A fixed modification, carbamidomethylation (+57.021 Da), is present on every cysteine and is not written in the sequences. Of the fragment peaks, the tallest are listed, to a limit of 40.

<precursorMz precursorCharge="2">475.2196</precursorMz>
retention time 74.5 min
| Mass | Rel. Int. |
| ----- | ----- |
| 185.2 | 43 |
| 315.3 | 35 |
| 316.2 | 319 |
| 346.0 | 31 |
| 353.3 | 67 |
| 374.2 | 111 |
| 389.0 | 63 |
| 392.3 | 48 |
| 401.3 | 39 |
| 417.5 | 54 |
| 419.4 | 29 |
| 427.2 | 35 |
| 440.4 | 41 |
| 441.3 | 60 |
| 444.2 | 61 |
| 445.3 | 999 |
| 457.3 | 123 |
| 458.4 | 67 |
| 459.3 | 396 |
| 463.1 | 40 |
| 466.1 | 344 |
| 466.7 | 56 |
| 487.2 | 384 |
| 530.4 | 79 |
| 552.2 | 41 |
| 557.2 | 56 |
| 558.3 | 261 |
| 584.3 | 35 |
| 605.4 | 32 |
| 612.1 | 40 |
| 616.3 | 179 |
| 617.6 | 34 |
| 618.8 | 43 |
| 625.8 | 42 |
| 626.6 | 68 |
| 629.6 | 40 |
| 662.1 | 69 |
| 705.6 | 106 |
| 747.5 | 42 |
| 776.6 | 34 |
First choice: EDFIEMR[+10.0083]
Certainty: 99%
Chemical formula: C34[13C]6H62N6[15N]4O14S
Calculated monoisotopic mass: 948.4250 Da
Explained intensity: 62%
Species: Staphylococcus aureus
Measured neutral mass: 948.425 Da
Fragment ions: 445.3 y3+ | 487.2 b4-H2O+ | 466.1 prec-H2O++ | 316.2 y2+ | 558.3 y4+ | 616.3 b5-H2O+ | 374.2 b3-H2O+ | 705.6 y5+ | 353.3 y5++ | 392.3 b3+ | 185.2 y1+ | 427.2 y3-H2O+

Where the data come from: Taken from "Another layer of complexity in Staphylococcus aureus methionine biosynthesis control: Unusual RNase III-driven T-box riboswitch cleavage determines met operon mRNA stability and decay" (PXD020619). This sample is of Staphylococcus aureus subsp. aureus str. Newman origin. Proteins were subjected to digestion with trypsin. Acquired with CID fragmentation. Fragment tolerance: 0.5 m/z.